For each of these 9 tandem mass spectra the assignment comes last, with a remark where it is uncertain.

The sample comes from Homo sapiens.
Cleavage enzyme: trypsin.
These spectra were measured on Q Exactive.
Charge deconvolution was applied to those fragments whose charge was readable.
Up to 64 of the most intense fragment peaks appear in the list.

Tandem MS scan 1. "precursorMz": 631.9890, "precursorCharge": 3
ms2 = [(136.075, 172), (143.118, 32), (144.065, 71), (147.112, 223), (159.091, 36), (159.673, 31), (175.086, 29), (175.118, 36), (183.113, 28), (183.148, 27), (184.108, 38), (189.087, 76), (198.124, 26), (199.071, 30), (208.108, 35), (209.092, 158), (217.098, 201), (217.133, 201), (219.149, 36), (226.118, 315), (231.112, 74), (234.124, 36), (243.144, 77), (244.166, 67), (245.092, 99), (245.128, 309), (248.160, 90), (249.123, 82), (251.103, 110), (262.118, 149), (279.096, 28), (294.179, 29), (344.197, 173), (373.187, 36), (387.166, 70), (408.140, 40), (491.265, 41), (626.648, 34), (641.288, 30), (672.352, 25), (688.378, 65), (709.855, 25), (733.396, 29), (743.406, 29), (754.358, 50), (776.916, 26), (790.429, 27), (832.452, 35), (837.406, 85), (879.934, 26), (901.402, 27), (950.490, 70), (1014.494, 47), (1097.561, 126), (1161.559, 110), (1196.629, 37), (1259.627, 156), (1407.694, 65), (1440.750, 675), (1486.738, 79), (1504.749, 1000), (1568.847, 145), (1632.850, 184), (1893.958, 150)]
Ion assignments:
147.112	y1 +K
248.160	y2 +T
641.288	y5 +E[Cation:Na]QN
754.358	y6 +I
901.402	y7 +M[Oxidation]
1014.494	y8 +L
1161.559	y9 +F
1407.694	y11 +FV
1504.749	y12 +P
1632.850	y13 +K
262.118	b2 +FN
733.396	b6
344.197	y3-H2O
837.406	y7-CH4SO
950.490	y8-CH4SO
1097.561	y9-CH4SO
1196.629	y10-CH4SO
1440.750	y12-CH4SO
1486.738	y12-H2O
1568.847	y13-CH4SO
245.092	b2-NH3
373.187	b3-NH3
234.124	a2
1893.958	prec
491.265	int(PFVF)
Proposed peptide: FNKPFVFLM[Oxidation]IEQNTK plus a sodium ion in place of a proton (+21.982 Da), site not determined
Posterior probability: 0.90
Alternative assignments: -

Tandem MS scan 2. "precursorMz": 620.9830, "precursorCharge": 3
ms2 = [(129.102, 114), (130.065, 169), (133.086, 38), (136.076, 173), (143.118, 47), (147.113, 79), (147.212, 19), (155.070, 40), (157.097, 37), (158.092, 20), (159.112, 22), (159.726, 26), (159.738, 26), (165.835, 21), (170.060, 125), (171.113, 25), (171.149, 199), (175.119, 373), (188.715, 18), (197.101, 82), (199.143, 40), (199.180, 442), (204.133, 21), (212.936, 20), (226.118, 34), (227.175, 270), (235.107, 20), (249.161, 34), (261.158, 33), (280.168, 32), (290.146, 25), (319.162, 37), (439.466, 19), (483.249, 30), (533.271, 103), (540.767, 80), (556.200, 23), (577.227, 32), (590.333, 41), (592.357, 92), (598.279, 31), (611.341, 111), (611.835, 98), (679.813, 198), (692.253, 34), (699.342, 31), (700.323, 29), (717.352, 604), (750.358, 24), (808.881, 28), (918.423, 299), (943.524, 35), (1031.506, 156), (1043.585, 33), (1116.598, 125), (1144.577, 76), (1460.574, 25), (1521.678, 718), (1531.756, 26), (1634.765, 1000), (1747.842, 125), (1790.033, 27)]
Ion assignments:
175.119	y1 +R
290.146	y2 +D
533.271	y5 +GVS
717.352	y7 +PS
943.524	y9 +LL
540.767	y10^2+ +D[Cation:Na]
598.279	y11^2+ +D
679.813	y12^2+ +Y
1521.678	y13 +Y
1634.765	y14 +I
1747.842	y15 +L
227.175	b2 +LL
918.423	b7
1031.506	b8 +L
1144.577	b9 +L
158.092	y1-NH3
699.342	y7-H2O
700.323	y7-NH3
808.881	y14-H2O^2+
199.180	a2
1116.598	a9
129.102	int(GV-CO)
157.097	int(GV)
136.076	Imm-Y
Proposed peptide: LLIYYDDLLPSGVSDR and a sodium ion in place of a proton (+21.982 Da), position not fixed by the fragments
Posterior probability: 0.90
Alternative assignments: -

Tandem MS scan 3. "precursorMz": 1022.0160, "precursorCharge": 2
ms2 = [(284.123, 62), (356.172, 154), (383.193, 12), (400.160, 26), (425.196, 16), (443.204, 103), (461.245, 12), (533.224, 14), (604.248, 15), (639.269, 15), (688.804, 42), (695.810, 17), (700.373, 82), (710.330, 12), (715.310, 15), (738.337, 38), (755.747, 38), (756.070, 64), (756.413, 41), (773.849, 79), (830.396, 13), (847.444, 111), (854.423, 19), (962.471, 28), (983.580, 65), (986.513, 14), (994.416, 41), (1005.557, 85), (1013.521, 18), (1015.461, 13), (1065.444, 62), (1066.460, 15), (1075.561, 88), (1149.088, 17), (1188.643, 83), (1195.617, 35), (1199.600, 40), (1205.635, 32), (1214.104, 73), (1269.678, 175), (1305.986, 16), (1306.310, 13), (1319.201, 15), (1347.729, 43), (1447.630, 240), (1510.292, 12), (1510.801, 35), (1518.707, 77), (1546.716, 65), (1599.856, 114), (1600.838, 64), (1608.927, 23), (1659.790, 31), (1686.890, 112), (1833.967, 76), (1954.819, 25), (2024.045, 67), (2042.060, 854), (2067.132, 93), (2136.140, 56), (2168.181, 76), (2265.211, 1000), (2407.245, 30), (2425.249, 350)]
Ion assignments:
461.245	y5
700.373	y8 +PAA
847.444	y9 +F
962.471	y10 +D
1075.561	y11 +L
1188.643	y12 +I
1599.856	y16
1686.890	y17 +S
1833.967	y18 +F
356.172	b3 +AHF
443.204	b4 +S
854.423	b8
1195.617	b11 +ILD
425.196	b4-H2O
2042.060	prec
Proposed peptide: AHFSPSNIILDFPAAGSAAR isolated at M+1
Posterior probability: 0.90
Alternative assignments: -

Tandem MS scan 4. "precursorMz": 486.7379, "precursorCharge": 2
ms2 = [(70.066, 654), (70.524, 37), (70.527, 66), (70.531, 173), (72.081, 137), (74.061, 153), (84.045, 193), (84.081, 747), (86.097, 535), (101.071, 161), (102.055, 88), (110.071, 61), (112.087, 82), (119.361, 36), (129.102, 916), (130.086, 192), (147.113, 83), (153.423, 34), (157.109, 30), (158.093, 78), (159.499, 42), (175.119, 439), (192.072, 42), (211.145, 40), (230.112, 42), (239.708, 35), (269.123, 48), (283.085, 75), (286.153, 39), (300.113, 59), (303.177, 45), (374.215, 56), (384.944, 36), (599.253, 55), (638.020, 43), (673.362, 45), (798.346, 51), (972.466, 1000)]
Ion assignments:
175.119	y1 +R
303.177	y2 +Q
374.215	y3 +A
673.362	y6 +EGL
300.113	b2 +C[Pyro-carbamidomethyl]R
599.253	b5 +EGL
798.346	b7 +AQ
157.109	y1-H2O
158.093	y1-NH3
286.153	y2-NH3
283.085	b2-NH3
972.466	prec
84.045	Imm-E-H2O
86.097	Imm-L/I
101.071	Imm-Q
102.055	Imm-E
112.087	Imm-R-NH3
Proposed peptide: C[Pyro-carbamidomethyl]REGLAQR
Posterior probability: 0.70
Alternative assignments: none of these (0.30)

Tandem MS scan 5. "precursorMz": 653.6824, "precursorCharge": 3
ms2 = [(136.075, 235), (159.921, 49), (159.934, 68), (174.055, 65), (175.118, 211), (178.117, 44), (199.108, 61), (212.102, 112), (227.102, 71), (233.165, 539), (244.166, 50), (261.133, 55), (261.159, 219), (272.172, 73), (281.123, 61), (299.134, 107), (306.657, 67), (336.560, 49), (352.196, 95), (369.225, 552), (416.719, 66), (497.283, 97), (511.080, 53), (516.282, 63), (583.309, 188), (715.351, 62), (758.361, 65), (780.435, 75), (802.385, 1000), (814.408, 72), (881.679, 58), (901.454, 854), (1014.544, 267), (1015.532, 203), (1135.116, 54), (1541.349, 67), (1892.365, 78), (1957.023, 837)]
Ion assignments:
175.118	y1 +R
272.172	y2 +P
369.225	y3 +P
497.283	y4 +Q
715.351	y5 +W[Dioxidation]
802.385	y6 +S
901.454	y7 +V
1014.544	y8 +L
261.159	b2 +FL
352.196	y3-NH3
516.282	b5-H2O
814.408	b8-H2O
233.165	a2
199.108	int(TP)
212.102	int(PN)
281.123	int(PNS-H2O)
299.134	int(PNS)
Proposed peptide: FLATTPNSLLVSW[Dioxidation]QPPR
Posterior probability: 0.90
Alternative assignments: -

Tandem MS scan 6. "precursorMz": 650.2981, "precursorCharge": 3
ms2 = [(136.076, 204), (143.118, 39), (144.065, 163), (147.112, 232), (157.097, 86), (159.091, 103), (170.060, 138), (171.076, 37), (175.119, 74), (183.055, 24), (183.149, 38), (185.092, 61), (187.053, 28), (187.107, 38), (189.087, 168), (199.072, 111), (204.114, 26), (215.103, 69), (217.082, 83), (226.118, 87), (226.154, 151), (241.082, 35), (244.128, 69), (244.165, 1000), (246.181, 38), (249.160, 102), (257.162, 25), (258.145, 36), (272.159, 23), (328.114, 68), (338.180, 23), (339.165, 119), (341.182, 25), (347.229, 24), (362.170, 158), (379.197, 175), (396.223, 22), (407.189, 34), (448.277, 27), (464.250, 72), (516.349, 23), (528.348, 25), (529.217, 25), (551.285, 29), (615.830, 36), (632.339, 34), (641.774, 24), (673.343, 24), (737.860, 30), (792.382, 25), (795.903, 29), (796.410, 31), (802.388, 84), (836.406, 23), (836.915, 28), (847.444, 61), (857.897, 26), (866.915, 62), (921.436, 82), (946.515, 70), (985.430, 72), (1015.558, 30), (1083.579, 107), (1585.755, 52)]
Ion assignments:
147.112	y1 +K
246.181	y2 +V
347.229	y3 +T
448.277	y4 +T
847.444	y7 +D[Carbamidomethyl]QV
946.515	y8 +V
1083.579	y9 +H
615.830	y10^2+ +F
673.343	y11^2+ +D
737.860	y12^2+ +E
802.388	y13^2+ +E
866.915	y14^2+ +E
217.082	b2 +DT
1585.755	y13-H2O
857.897	y14-H2O^2+
199.072	b2-H2O
328.114	b3-H2O
189.087	a2
Proposed peptide: DTEEEDFHVD[Carbamidomethyl]QVTTVK
Posterior probability: 0.70
Alternative assignments: none of these (0.30)

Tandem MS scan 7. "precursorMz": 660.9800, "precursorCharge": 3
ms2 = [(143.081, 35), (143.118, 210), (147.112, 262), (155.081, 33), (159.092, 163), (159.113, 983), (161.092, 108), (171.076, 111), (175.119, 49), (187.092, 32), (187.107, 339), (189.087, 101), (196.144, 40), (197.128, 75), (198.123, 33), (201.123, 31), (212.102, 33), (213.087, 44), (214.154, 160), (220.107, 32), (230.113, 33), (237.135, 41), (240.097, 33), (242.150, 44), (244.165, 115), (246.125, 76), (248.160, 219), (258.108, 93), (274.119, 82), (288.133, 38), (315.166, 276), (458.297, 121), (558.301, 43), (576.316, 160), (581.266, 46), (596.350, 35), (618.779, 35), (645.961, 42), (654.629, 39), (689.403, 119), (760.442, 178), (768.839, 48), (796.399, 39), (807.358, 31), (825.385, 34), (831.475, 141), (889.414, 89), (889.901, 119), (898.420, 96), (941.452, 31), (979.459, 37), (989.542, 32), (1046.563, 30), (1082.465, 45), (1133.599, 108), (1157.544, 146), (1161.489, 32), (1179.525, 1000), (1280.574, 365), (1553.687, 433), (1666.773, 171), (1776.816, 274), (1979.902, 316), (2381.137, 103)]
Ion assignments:
147.112	y1 +K
248.160	y2 +T
458.297	y4 +PI
1082.465	y10
1179.525	y11 +P
1280.574	y12 +T
1553.687	y14 +SW
1666.773	y15 +L
187.107	b2 +SV
315.166	b3 +Q
581.266	y11-H2O^2+
768.839	y14-NH3^2+
1776.816	y16-H2O
159.113	a2
155.081	int(PG)
201.123	int(LS)
214.154	int(QL-CO)
242.150	int(QL)
246.125	int(SW-CO)
274.119	int(SW)
288.133	int(WT)
159.092	Imm-W
Proposed peptide: SVQLSWTPGDDNNSPITK, carrying a sodium ion in place of a proton (+21.982 Da) at an undetermined site
Posterior probability: 0.90
Alternative assignments: -

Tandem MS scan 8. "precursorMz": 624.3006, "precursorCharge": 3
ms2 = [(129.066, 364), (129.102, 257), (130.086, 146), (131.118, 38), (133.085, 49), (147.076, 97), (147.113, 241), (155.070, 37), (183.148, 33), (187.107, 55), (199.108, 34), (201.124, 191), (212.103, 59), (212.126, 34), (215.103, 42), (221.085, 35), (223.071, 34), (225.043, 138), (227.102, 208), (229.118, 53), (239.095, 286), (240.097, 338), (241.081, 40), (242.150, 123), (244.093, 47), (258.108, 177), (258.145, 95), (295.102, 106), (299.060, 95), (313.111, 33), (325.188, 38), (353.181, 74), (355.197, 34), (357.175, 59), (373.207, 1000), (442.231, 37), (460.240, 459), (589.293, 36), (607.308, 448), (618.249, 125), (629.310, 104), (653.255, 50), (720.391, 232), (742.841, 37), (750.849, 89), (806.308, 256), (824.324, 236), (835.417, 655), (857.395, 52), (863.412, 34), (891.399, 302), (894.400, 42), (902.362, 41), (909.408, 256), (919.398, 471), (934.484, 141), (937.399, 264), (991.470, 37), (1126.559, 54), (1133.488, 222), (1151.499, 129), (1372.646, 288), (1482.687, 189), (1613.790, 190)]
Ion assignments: none
Proposed peptide: unassigned

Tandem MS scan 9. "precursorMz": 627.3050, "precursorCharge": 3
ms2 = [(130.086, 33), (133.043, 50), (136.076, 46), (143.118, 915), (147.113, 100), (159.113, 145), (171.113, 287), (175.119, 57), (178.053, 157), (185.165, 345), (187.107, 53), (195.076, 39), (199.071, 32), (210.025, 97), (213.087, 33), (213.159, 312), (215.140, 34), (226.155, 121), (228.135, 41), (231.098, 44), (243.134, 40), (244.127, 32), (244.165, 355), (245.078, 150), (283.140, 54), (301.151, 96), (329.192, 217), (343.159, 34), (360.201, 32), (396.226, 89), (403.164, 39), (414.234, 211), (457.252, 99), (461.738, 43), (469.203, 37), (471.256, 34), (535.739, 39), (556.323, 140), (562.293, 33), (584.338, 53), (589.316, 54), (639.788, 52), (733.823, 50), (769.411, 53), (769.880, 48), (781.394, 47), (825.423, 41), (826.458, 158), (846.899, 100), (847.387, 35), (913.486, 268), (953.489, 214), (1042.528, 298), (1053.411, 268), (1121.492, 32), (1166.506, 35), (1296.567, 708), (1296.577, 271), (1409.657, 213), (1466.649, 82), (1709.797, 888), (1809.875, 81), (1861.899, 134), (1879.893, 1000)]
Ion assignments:
147.113	y1 +K
244.165	y2 +P
589.316	y5 +C[Carbamidomethyl]GK
535.739	y9^2+
1296.567	y11 +PE
1409.657	y12 +L
1709.797	y15 +GDK
171.113	b2 +AV
228.135	b3 +G
343.159	b4 +D
471.256	b5 +K
584.338	b6 +L
1121.492	b10
130.086	y1-NH3
226.155	y2-H2O
639.788	y11-H2O^2+
143.118	a2
1879.893	prec
301.151	int(GDK)
414.234	int(GDKL)
133.043	Imm-C(cam)
Proposed peptide: AVGDKLPEC[Carbamidomethyl]EAVC[Carbamidomethyl]GKPK with a sodium ion in place of a proton (+21.982 Da) (unlocalised)
Posterior probability: 0.90
Alternative assignments: -